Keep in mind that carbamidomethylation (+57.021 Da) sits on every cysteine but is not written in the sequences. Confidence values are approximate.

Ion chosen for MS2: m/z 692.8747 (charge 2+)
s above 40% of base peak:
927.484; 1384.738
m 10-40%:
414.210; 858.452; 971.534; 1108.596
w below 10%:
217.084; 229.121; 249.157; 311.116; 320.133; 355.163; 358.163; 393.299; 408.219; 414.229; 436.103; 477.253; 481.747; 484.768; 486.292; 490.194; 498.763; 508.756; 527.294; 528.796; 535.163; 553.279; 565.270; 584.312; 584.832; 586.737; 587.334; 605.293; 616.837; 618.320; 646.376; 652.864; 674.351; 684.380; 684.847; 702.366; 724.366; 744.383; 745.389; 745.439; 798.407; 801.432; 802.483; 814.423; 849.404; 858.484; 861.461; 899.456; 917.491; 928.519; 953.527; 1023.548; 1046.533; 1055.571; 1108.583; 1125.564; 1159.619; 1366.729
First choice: YIHIGVDTPELK
Match confidence: very high
Close rivals: none close
Modified residues: none
Share of listed intensity explained: 58%
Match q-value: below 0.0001
Observed mass: 1383.735 Da
Residues whose order the peaks leave open: Y1-I2, L11-K12
Peaks accounted for: 249.16 is a2 | 414.21 is b3 | 486.29 is y4 | 498.76 is b9++ | 527.29 is b4 | 584.31 is b5 | 587.33 is y5 | 702.37 is y6 | 798.41 is b7 | 801.43 is y7 | 858.45 is y8 | 899.46 is b8 | 953.53 is y9-H2O | 971.53 is y9 | 1108.60 is y10 | 1125.56 is b10 | 1384.74 is parent

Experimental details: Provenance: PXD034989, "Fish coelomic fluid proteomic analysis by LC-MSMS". The protease here was trypsin. The experiment used timsTOF Pro as its mass spectrometer.